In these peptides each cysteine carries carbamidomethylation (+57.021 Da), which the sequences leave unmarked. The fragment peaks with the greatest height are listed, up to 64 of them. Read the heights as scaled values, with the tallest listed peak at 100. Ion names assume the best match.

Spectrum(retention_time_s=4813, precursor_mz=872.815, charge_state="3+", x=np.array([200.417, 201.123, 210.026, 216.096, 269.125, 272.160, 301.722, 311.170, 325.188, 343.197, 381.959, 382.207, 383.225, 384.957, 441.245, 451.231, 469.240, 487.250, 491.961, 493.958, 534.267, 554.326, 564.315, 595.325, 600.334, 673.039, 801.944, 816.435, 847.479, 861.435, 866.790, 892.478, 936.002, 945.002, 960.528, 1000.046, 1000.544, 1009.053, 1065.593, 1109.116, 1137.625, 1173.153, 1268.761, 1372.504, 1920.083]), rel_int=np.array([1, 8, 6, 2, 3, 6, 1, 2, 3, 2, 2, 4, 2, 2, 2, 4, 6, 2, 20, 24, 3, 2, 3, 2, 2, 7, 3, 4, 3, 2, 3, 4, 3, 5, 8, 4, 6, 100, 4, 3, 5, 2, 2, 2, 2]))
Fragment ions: 201.123: b(2) | 216.096: internal-AGS | 272.160: b(3) | 325.188: b(4)-18 | 343.197: b(4) | 382.207: b(5)-18 | 469.240: b(6)-18 | 487.250: b(6) | 534.267: y(4) | 600.334: b(7) | 816.435: y(7) | 847.479: y(16)^2 | 892.478: b(19)-17^2 | 960.528: y(18)^2 | 1000.046: y(19)-18^2 | 1000.544: y(19)-17^2 | 1009.053: y(19)^2 | 1065.593: y(20)^2 | 1109.116: y(21)^2 | 1137.625: y(22)^2
Proposed peptide: SIAAGSLPPEANVAAVRPVPGKHYSK
Assignment confidence: 0.90
Calculated monoisotopic mass: 2615.4184 Da; Explained intensity: 63%; Cleavages seen: 10 of 25; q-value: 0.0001

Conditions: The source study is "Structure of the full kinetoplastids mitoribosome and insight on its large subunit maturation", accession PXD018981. The study's record names Leishmania tarentolae and Trypanosoma cruzi cruzi. Digest: trypsin. Source instrument: Q Exactive.